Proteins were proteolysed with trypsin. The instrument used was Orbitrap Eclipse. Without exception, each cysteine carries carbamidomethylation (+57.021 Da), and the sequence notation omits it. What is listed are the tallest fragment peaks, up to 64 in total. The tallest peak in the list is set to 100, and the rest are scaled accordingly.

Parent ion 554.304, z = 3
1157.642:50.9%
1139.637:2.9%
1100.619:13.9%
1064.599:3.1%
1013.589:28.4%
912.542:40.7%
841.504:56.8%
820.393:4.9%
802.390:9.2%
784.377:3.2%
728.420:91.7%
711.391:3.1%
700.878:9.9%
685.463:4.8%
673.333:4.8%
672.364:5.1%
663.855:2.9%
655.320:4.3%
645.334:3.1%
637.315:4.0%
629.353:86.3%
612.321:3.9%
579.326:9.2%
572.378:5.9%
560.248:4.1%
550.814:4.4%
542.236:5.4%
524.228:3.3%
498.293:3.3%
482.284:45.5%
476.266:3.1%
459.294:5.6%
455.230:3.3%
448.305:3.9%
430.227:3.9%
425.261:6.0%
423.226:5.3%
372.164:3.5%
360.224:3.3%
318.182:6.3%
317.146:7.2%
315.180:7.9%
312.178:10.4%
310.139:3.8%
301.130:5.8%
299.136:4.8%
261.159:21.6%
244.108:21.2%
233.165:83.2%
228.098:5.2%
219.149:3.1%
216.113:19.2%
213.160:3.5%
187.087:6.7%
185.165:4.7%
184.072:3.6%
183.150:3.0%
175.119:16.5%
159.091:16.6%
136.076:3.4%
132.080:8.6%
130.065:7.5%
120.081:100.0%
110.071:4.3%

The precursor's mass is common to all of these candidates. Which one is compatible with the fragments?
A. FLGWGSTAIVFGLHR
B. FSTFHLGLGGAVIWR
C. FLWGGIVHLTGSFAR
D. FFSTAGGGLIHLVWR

Option A. Matched b and y ions per candidate: 19 for A, 1 for B, 7 for C and 1 for D.

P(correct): 99%
Annotated peaks: y1 at 175.119, y2 at 312.178, y3 at 425.261, y4 at 482.284, y5 at 629.353, y5(2+) at 315.180, y6 at 728.420, y7 at 841.504, y8 at 912.542, y9 at 1013.589, y10 at 1100.619, y10(2+) at 550.814, y11 at 1157.642, y11(2+) at 579.326, y12(2+) at 672.364, y13(2+) at 700.878, b2 at 261.159, b3 at 318.182, b8 at 820.393, y5-NH3 at 612.321, y6-NH3 at 711.391, y9-H2O(2+) at 498.293, y11-H2O at 1139.637, y12-NH3(2+) at 663.855, b8-H2O at 802.390, a2 at 233.165, int IV-CO at 185.165, int IV at 213.160, int GW-CO at 216.113, int GW at 244.108, int GWG at 301.130, int GSTA at 317.146, immonium H at 110.071, immonium F at 120.081, immonium W at 159.091